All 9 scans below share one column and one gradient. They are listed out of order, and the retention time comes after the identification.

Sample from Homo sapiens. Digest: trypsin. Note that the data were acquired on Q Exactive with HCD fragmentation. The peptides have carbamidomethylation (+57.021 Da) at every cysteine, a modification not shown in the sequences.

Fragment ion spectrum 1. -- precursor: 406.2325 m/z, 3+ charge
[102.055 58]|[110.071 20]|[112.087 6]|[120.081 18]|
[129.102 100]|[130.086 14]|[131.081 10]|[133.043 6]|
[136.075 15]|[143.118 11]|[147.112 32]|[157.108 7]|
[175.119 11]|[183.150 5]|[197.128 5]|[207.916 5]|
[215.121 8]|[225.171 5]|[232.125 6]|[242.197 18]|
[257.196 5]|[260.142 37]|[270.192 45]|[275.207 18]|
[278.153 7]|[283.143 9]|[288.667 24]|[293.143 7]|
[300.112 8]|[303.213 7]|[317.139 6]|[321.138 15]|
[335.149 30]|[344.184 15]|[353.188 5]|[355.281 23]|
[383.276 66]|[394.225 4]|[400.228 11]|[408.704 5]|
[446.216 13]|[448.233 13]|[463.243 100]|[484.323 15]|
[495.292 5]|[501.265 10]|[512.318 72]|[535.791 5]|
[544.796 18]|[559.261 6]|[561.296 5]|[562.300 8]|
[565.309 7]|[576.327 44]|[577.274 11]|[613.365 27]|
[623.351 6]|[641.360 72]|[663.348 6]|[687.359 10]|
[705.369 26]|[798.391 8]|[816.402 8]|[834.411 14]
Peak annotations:
y1 +K 147.112
y2 +R 303.213
y3 +C 463.243
y3++ 232.125
y4 +I 576.327
y4++ 288.667
y5 +E 705.369
y5++ 353.188
y6 +E 834.411
b2 +RI 270.192
b3 +I 383.276
b4 +E 512.318
b5 +E 641.360
b8++ +ICR 535.791
y1-H2O 129.102
y1-NH3 130.086
y3-NH3 446.216
y5-H2O 687.359
y5-H2O++ 344.184
y6-H2O 816.402
y6-H2O++ 408.704
b4-NH3 495.292
b5-H2O 623.351
a2 242.197
a3 355.281
a4 484.323
a5 613.365
precursor-H2O+++ 400.228
CR internal 317.139
EICR internal 559.261
imm(E) 102.055
imm(R-NH3) 112.087
imm(C(cam)) 133.043
Potential peptides:
- RIIEEICRK | very high
Retention time: 15.9 min

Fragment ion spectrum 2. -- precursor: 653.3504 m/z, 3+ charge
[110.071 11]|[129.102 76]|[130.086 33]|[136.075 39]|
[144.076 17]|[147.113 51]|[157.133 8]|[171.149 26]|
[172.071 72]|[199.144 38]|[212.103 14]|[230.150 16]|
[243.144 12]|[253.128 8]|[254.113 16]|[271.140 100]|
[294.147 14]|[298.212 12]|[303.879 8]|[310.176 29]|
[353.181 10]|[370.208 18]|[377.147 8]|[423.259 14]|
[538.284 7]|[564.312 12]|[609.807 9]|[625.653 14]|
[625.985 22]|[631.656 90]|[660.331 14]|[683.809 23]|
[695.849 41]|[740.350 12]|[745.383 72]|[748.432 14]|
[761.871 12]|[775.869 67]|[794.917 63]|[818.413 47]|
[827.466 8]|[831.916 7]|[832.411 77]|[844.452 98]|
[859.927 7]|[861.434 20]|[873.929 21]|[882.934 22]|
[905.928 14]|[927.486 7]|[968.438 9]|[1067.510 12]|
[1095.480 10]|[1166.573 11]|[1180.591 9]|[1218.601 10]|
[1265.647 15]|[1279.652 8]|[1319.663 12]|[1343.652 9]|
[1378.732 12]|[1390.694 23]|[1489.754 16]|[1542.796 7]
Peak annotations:
y1 +K 147.113
y2 +Y 310.176
y3 +L 423.259
y4 +D 538.284
y7 +PPE 861.434
y10 +SNR 1218.601
y10++ 609.807
y11 +T 1319.663
y11++ 660.331
y12 +A 1390.694
y12++ 695.849
y13 +V 1489.754
y13++ 745.383
y14++ +V 794.917
y15++ +V 844.452
b2 +NG 172.071
b3 +V 271.140
b4 +V 370.208
b9 827.466
y1-H2O 129.102
y1-NH3 130.086
b3-H2O 253.128
b3-NH3 254.113
b4-NH3 353.181
a2 144.076
a3 243.144
VV-CO internal 171.149
VV internal 199.144
VVV internal 298.212
imm(Y) 136.075
Potential peptides:
- NGVVVVATSNRPPEDLYK | very high
Retention time: 36.0 min

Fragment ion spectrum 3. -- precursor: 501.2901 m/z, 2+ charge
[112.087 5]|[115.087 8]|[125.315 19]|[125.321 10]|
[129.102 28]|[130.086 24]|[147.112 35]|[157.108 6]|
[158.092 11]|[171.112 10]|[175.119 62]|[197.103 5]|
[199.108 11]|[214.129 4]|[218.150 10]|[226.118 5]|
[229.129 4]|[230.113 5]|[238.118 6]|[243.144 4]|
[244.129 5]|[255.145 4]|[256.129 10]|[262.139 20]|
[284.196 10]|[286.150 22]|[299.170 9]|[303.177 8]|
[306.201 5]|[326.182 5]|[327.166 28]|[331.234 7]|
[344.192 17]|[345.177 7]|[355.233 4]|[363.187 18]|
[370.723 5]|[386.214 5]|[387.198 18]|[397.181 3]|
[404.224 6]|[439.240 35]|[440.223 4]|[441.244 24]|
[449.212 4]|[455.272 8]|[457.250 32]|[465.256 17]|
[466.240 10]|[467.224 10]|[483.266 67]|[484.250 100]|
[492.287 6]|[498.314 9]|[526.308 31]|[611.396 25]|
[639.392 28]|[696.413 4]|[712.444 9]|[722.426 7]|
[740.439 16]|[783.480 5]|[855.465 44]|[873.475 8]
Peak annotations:
y1 +K 147.112
y2 +D 262.139
y3 +T 363.187
b2 +GR 214.129
b4 +LQ 455.272
b5 +A 526.308
b6 +I 639.392
b7 +T 740.439
b7++ 370.723
b8 +D 855.465
y1-H2O 129.102
y1-NH3 130.086
y2-H2O 244.129
y3-H2O 345.177
y7-NH3++ 386.214
b2-NH3 197.103
b5-NH3++ 255.145
b7-H2O 722.426
a5 498.314
a6 611.396
a7 712.444
precursor-H2O++ 492.287
imm(R-NH3) 112.087
Potential peptides:
- GRLQAITDK | very high
Retention time: 13.6 min

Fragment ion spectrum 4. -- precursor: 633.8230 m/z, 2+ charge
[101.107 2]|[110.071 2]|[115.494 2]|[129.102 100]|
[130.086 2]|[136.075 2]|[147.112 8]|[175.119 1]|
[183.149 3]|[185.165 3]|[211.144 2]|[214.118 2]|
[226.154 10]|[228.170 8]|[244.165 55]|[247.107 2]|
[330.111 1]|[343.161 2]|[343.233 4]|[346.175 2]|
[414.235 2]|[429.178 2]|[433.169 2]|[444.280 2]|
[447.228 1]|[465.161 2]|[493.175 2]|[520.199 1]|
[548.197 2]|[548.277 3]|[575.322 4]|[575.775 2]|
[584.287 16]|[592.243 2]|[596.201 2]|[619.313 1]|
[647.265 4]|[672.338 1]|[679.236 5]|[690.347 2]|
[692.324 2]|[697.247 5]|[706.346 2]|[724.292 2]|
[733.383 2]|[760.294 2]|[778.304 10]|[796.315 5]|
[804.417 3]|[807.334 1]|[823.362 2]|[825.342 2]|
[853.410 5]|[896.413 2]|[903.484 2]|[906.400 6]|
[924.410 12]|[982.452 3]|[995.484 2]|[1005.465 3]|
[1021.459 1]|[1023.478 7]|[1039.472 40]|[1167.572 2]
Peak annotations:
y1 +K 147.112
y2 +P 244.165
y3 +V 343.233
y4 +T 444.280
y5 +M 575.322
y6 +D 690.347
y7 +Y 853.410
y8 +E 982.452
y9 +G 1039.472
y10 +K 1167.572
y10++ 584.287
b2 +VK 228.170
b4 +GE 414.235
b6 +YD 692.324
b7 +M 823.362
b8 +T 924.410
b9 +V 1023.478
y1-H2O 129.102
y1-NH3 130.086
y2-H2O 226.154
y6-H2O 672.338
y9-H2O 1021.459
y10-NH3++ 575.775
b2-NH3 211.144
b8-H2O 906.400
b9-H2O 1005.465
a8 896.413
a9 995.484
GEYD internal 465.161
imm(K) 101.107
imm(Y) 136.075
Potential peptides:
- VKGEYDMTVPK | very high
Retention time: 21.6 min

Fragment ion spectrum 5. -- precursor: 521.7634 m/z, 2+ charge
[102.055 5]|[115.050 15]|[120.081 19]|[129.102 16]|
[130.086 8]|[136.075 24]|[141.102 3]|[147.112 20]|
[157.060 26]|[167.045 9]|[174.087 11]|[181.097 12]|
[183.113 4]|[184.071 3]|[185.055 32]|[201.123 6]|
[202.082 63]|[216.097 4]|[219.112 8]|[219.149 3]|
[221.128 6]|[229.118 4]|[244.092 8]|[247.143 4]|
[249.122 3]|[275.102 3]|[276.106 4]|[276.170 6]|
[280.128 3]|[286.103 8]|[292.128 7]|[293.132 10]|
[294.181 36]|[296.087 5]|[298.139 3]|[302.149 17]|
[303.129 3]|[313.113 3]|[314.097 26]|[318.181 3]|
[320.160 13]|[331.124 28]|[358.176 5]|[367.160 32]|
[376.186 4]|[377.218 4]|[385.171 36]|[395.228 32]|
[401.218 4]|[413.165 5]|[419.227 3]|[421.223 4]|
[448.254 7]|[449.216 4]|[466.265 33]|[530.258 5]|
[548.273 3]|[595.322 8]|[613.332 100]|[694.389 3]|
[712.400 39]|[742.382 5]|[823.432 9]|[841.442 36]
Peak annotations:
y1 +K 147.112
y2 +F 294.181
y3 +T 395.228
y4 +A 466.265
y5 +F 613.332
y6 +V 712.400
y7 +E 841.442
y7++ 421.223
b2 +SN 202.082
b3 +E 331.124
y1-H2O 129.102
y1-NH3 130.086
y2-H2O 276.170
y3-H2O 377.218
y4-H2O 448.254
y5-H2O 595.322
y6-H2O 694.389
y7-H2O 823.432
b2-H2O 184.071
b2-NH3 185.055
b3-H2O 313.113
b3-NH3 314.097
b4-NH3 413.165
a2 174.087
a3 303.129
EV-CO internal 201.123
NE-CO internal 216.097
FA internal 219.112
VF-CO internal 219.149
TF-CO internal 221.128
EV internal 229.118
NE internal 244.092
VF internal 247.143
TF internal 249.122
FAT-H2O internal 302.149
VFA internal 318.181
FAT internal 320.160
EVF-H2O internal 358.176
EVF internal 376.186
VFAT internal 419.227
imm(E) 102.055
imm(F) 120.081
Potential peptides:
- SNEVFATFK | very high
Retention time: 34.1 min

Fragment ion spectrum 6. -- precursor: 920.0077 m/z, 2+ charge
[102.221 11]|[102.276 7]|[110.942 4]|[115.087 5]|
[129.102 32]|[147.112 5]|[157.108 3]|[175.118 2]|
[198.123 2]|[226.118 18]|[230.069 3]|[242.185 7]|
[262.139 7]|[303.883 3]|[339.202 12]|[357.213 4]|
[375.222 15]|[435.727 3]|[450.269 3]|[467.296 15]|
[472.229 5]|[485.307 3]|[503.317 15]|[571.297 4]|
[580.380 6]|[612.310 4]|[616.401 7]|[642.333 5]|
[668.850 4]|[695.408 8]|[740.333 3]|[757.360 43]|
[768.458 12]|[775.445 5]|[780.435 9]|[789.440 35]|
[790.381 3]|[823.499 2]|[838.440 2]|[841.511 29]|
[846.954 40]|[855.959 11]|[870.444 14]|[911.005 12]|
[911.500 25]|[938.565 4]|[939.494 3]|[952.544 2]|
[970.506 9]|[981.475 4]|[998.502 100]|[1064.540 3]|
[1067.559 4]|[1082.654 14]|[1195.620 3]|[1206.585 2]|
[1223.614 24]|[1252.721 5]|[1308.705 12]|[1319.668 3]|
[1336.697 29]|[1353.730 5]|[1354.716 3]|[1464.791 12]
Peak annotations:
y1 +K 147.112
y2 +D 262.139
y3 +I 375.222
y4 +K 503.317
y5 +L 616.401
y7 +PQ 841.511
y9 +LQ 1082.654
b3 +RWE 472.229
b4 +V 571.297
b5 +A 642.333
b6 +D 757.360
b7 +L 870.444
b7++ 435.727
b8 +Q 998.502
b10 +PQ 1223.614
b10++ 612.310
b11 +L 1336.697
b11++ 668.850
b12 +K 1464.791
b13++ +I 789.440
b14++ +D 846.954
y1-H2O 129.102
y3-H2O 357.213
y4-H2O 485.307
y7-H2O 823.499
y8-NH3 952.544
b6-NH3 740.333
b8-NH3 981.475
b10-NH3 1206.585
b11-NH3 1319.668
b13-H2O++ 780.435
b14-NH3++ 838.440
a8 970.506
a10 1195.620
a11 1308.705
precursor-H2O++ 911.005
precursor-NH3++ 911.500
QP-CO internal 198.123
QP internal 226.118
LK internal 242.185
LQP internal 339.202
PQLK internal 467.296
PQLKI internal 580.380
PQLKID internal 695.408
Potential peptides:
- RWEVADLQPQLKIDK | very high
Retention time: 43.4 min

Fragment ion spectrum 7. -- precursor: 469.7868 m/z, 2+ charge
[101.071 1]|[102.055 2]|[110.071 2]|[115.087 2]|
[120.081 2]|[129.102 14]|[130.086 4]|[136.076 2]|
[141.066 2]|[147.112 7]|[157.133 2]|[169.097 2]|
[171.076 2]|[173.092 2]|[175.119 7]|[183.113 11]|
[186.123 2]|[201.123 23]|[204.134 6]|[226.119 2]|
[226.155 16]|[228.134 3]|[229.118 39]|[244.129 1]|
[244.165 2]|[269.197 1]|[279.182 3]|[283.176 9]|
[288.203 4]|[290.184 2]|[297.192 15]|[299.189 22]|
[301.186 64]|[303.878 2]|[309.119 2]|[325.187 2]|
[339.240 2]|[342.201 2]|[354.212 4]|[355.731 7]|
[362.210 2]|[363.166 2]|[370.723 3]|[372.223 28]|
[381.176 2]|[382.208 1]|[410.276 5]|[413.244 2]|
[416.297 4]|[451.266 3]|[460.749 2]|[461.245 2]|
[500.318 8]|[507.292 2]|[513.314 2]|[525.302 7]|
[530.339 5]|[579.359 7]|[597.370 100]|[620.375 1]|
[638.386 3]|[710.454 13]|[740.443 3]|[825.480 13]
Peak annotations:
y1 +K 147.112
y2 +G 204.134
y3 +P 301.186
y4 +A 372.223
y5 +K 500.318
y6 +P 597.370
y6++ 299.189
y7 +I 710.454
y7++ 355.731
y8 +D 825.480
y8++ 413.244
b2 +LD 229.118
b3 +I 342.201
b6 +PKA 638.386
y1-H2O 129.102
y1-NH3 130.086
y2-H2O 186.123
y3-H2O 283.176
y4-H2O 354.212
b6-H2O 620.375
a2 201.123
AP internal 169.097
APG internal 226.119
PK internal 226.155
PKA internal 297.192
IPK internal 339.240
IPKA internal 410.276
PKAPG internal 451.266
Potential peptides:
- LDIPKAPGK | very high
Retention time: 22.9 min

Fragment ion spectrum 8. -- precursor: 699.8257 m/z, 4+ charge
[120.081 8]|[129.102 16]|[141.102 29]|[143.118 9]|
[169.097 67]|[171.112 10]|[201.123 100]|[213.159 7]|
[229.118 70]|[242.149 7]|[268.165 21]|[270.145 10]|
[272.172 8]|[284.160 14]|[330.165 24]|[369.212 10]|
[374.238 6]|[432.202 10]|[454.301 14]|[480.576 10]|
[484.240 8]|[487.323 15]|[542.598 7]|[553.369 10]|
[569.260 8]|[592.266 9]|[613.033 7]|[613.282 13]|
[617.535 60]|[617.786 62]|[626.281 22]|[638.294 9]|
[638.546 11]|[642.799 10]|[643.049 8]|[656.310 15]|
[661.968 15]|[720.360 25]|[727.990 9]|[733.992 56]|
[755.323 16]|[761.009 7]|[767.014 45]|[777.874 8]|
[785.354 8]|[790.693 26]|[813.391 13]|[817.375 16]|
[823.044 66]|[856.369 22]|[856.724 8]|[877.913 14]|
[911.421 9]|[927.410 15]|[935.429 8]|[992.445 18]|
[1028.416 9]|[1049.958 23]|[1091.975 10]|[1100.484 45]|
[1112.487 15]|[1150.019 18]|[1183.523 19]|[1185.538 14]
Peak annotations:
y2 +PR 272.172
y3 +C 432.202
y4 +H 569.260
y5 +G 626.281
y6 +E 755.323
y7 +T 856.369
y8 +A 927.410
y10 +GQ 1112.487
y11 +A 1183.523
y11++ 592.266
y12++ +K 656.310
y13++ +K 720.360
y13+++ 480.576
y14++ +D 777.874
y15+++ +A 542.598
y16++ +E 877.913
y18++ +ND 992.445
y18+++ 661.968
y19++ +D 1049.958
y20++ +T 1100.484
y20+++ 733.992
y21++ +V 1150.019
y21+++ 767.014
y22++ +A 1185.538
y22+++ 790.693
y23+++ +P 823.044
y23++++ 617.535
y24+++ +T 856.724
y24++++ 642.799
b2 +DL 229.118
b3 +T 330.165
b8 813.391
y20-NH3++ 1091.975
a2 201.123
PA-CO internal 141.102
AV-CO internal 143.118
PA internal 169.097
AV internal 171.112
PAV internal 268.165
TPA internal 270.145
TPAV internal 369.212
PAVTD internal 484.240
y23++++ 13C 617.786
y24++++ 13C 643.049
Potential peptides:
- DLTPAVTDNDEADKKAGQATEGHCPR | very high
Retention time: 21.9 min

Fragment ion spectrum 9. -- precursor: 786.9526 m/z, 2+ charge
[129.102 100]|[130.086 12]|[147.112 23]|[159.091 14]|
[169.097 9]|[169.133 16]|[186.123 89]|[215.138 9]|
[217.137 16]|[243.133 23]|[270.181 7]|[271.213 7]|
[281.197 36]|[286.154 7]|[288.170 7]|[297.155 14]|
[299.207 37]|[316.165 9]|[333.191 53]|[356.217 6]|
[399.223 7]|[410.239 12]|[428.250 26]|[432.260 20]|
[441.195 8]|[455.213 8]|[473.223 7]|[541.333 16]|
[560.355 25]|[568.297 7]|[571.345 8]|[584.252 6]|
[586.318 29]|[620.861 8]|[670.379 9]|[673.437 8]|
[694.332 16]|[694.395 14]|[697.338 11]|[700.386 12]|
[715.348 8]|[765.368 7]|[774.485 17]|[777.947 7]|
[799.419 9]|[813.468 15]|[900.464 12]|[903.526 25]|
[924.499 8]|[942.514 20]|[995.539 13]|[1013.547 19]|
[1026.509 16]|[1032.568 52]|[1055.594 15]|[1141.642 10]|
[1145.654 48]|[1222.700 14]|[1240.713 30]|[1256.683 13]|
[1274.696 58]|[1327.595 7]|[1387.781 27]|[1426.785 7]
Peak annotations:
y1 +K 147.112
y2 +W 333.191
y3 +V 432.260
y4 +K 560.355
y5 +I 673.437
y6 +T 774.485
y7 +E 903.526
y8 +E 1032.568
y9 +L 1145.654
y10 +E 1274.696
y11 +I 1387.781
y11++ 694.395
b2 +GK 186.123
b3 +I 299.207
b4 +E 428.250
b5 +L 541.333
b6 +E 670.379
b7 +E 799.419
b8 +T 900.464
b9 +I 1013.547
b10 +K 1141.642
b11 +V 1240.713
b11++ 620.861
b12 +W 1426.785
y1-H2O 129.102
y1-NH3 130.086
y2-NH3 316.165
y10-H2O 1256.683
b2-NH3 169.097
b3-H2O 281.197
b4-H2O 410.239
b9-H2O 995.539
b11-H2O 1222.700
a3 271.213
precursor-H2O++ 777.947
TI internal 215.138
IE internal 243.133
VW internal 286.154
IEL internal 356.217
LEET internal 473.223
imm(W) 159.091
Potential peptides:
- GKIELEETIKVWK | very high
Retention time: 40.3 min